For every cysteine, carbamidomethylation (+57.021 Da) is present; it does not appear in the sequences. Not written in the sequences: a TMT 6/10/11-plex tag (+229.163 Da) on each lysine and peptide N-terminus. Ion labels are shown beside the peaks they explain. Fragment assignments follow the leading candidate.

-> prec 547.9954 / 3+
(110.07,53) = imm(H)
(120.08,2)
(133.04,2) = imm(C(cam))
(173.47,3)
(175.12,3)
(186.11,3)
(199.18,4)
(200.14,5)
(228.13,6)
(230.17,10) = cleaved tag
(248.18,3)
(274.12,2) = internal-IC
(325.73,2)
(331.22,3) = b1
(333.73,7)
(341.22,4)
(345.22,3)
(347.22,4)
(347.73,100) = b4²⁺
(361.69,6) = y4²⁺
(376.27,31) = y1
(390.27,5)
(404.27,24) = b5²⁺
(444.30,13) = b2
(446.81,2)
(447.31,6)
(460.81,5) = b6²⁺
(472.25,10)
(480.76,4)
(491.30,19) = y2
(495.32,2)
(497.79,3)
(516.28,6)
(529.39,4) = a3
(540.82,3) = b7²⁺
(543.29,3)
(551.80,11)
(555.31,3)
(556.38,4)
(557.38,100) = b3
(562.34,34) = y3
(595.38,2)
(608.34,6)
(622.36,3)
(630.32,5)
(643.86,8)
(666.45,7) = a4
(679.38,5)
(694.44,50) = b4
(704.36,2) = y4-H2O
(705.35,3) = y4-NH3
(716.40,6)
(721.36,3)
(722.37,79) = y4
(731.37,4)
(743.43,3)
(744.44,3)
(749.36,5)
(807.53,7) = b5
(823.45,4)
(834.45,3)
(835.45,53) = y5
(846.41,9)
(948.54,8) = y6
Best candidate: TLLHIICADK (very high, 99%)
PTMs: only the fixed ones | Molecular formula: C68[13C]8H130N16[15N]2O19S | Explained intensity: 78% | Bonds covered: 9 of 9 | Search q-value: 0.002 | From protein: Glutamate pyruvate transaminase (CTHT_0044020, G0S8Z8) | Protein's organism: Chaetomium thermophilum | Termini: one end was not made by the enzyme | Order not shown by the fragments: none

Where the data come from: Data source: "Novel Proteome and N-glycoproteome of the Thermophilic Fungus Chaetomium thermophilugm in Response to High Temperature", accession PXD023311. The biological material was derived from Thermochaetoides thermophila. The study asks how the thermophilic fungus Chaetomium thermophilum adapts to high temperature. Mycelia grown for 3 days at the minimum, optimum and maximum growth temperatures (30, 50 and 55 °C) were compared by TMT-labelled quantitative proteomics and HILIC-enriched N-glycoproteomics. Conditions of this sample: strain: CGMCC 3.17990; material: mycelium; medium: CCM medium; time: 3 days growth; temperature: 30, 50 and 55 °C mixed in one TMT set; fraction: 4. Proteolytic enzyme: trypsin. Instrument and fragmentation method: Q Exactive Plus, HCD.